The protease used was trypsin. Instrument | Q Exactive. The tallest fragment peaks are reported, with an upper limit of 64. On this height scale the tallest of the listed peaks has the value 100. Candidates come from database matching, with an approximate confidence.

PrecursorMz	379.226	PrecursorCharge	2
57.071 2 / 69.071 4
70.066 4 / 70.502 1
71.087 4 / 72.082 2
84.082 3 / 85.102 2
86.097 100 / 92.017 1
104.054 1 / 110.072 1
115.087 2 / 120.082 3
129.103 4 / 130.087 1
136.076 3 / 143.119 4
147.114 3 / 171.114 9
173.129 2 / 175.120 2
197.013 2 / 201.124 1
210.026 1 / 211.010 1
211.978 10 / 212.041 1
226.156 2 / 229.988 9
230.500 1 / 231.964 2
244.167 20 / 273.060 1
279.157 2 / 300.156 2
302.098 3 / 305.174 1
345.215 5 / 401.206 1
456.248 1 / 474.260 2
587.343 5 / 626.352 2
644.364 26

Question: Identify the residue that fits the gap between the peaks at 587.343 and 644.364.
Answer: Measured gap 57.021 versus residue mass 57.021: a match to glycine (G).

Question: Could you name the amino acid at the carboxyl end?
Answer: The residue is lysine (K).

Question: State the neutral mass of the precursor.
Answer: Subtract 1.00728 from the m/z and multiply the result by 2: 756.437 Da.

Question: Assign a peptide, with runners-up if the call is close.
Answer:
#1 IGLETPK (secure)

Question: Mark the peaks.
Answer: imm(L/I) (86.097); y6 (644.364); y2 (244.167); b2 (171.114); y5 (587.343); y3 (345.215); a2 (143.119); imm(P) (70.066); y1-H2O (129.103); imm(K-NH3) (84.082); y1 (147.114); y2-H2O (226.156); y4 (474.260); y6-H2O (626.352); internal GLE (300.156); y4-H2O (456.248); internal GLET (401.206); y1-NH3 (130.087)

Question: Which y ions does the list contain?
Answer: y1, y2, y3, y4, y5 and y6.

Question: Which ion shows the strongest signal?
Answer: For m/z 86.097, the assignment is imm(L/I): the immonium ion of leucine or isoleucine.